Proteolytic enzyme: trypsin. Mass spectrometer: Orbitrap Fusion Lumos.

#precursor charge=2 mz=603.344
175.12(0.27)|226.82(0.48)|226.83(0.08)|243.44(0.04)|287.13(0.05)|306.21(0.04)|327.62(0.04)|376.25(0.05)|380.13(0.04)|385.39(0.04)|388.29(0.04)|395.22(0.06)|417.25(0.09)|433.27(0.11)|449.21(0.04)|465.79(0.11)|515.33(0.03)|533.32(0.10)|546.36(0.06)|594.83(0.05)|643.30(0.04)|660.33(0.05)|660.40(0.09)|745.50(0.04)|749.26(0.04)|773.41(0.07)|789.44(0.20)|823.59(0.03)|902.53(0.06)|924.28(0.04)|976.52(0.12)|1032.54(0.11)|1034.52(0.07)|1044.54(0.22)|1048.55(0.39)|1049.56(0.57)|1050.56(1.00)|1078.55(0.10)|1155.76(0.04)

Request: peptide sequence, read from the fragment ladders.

The precursor sits at m/z 603.344 with charge 2+, so the neutral mass is 1204.673 Da.

Stepping through the y ions from the C-terminus, beginning from water plus a proton (19.018):
y1 175.12: +156.10 = R
y3 417.25: +242.13 = a gap that may be E + L/I (this step gives no order)
y5 660.33: +243.08 = a gap that may be D + Q, or E + N (this step gives no order)
y6 773.41: +113.08 = L/I
From the end of the y ladder to the whole peptide (MH+): 432.27 = Q with the terminal +304.21

Reading from the N-terminal end, the b series starts at a proton (1.007):
b1 433.27: +432.26 = Q with the terminal +304.21
b2 546.36: +113.09 = L/I
b3 660.40: +114.04 = N
b4 789.44: +129.04 = E
b5 902.53: +113.09 = L/I
Whole peptide (MH+, less water) minus the last b ion: 285.14 = a gap that may be E + R, or V + W (this step gives no order)

Joining the ladders at b 902.53 and y 175.12: 129.04 = E

The matched sequence, (+304.21)-QLNEIER, has a theoretical mass of 1204.674 Da. Telling L from I takes more than these masses.

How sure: 0.99
Marked peaks: [(175.12, "y1"), (417.25, "y3"), (660.33, "y5"), (773.41, "y6"), (433.27, "b1"), (546.36, "b2"), (660.40, "b3"), (789.44, "b4"), (902.53, "b5"), (287.13, "y2-NH3"), (643.30, "y5-NH3"), (594.83, "parent-NH3^2")]